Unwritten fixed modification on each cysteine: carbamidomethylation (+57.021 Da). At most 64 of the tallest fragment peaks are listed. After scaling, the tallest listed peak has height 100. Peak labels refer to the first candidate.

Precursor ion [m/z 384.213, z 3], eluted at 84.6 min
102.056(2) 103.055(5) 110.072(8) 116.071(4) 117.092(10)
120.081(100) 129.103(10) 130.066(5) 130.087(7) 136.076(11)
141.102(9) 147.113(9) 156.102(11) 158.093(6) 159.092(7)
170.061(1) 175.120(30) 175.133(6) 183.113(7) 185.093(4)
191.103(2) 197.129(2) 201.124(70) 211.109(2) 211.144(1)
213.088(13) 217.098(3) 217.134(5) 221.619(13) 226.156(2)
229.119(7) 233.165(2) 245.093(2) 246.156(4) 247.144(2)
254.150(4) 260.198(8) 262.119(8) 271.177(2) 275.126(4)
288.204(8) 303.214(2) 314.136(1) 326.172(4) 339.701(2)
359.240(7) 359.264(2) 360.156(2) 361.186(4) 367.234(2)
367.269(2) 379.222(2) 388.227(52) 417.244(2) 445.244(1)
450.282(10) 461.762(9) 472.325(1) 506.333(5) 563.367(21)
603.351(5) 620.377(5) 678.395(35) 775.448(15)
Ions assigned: 120.081 (Imm-F), 158.093 (y(1)-NH3), 175.120 (y(1)), 185.093 (PD-CO internal), 201.124 (a(2)), 211.109 (b(2)-H2O), 213.088 (PD internal), 217.134 (y(3)-NH3++), 229.119 (b(2)), 303.214 (y(2)), 326.172 (PDL internal), 339.701 (y(5)++), 360.156 (FPD internal), 379.222 (y(6)-H2O++), 388.227 (y(6)++), 450.282 (y(3)), 461.762 (y(7)++), 563.367 (y(4)), 678.395 (y(5)), 775.448 (y(6))
Best candidate: DIFPDLFKR
Certainty: 0.99
Formula: C55H83N13O14; Theoretical neutral mass: 1149.6182 Da; Intensity explained: 65%; Protein match: Non-structural maintenance of chromosomes element 3 homolog (NSMCE3, Q96MG7); Organism: Homo sapiens

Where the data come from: The sample comes from Homo sapiens. Recorded for this sample: material: bladder tissue; method: LC-MS/MS, Q Exactive HF. Enzymatic digestion was performed using trypsin. Fragmentation technique: HCD.